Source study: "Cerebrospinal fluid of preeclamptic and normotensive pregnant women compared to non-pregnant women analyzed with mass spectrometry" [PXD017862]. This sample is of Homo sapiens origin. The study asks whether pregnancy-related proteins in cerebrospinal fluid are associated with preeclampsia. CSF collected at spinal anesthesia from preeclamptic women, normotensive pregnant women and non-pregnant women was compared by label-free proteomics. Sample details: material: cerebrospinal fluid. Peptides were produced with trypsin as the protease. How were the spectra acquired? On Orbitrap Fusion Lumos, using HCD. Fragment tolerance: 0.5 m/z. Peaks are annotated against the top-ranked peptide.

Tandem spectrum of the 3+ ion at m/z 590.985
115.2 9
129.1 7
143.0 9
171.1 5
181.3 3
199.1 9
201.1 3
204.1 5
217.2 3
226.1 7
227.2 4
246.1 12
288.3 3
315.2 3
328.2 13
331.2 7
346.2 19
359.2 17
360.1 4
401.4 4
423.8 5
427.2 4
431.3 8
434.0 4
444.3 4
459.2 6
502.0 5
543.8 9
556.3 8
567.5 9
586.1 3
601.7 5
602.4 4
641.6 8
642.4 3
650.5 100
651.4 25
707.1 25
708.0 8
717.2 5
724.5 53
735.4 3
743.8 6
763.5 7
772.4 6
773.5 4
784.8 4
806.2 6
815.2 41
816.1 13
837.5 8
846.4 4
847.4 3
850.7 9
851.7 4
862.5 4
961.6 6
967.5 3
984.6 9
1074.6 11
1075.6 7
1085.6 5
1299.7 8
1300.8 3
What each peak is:
204.1  y2
846.4  y7
423.8  y7^2
961.6  y8
1074.6  y9
1299.7  y11
650.5  y11^2
707.1  y12^2
763.5  y13^2
815.2  y14^2
543.8  y14^3
850.7  y15^2
567.5  y15^3
143.0  b2
246.1  b3
359.2  b4
129.1  y1-H2O
115.2  a2
331.2  a4
360.1  b4+i
1075.6  y9+i
1300.8  y11+i
What it could be:
1. AACLLPKLDELRDEGK (99%)
PTMs: none; Elemental formula: C76H131N21O25S; Matched intensity: 51%; Bond coverage: 9 of 15; From protein: Albumin (ALB, P02768); Residues: 199-214; Protein's organism: Homo sapiens; Measured neutral mass: 1769.933 Da; Residues the ladder does not order: P6-K7, E10-E14, G15-K16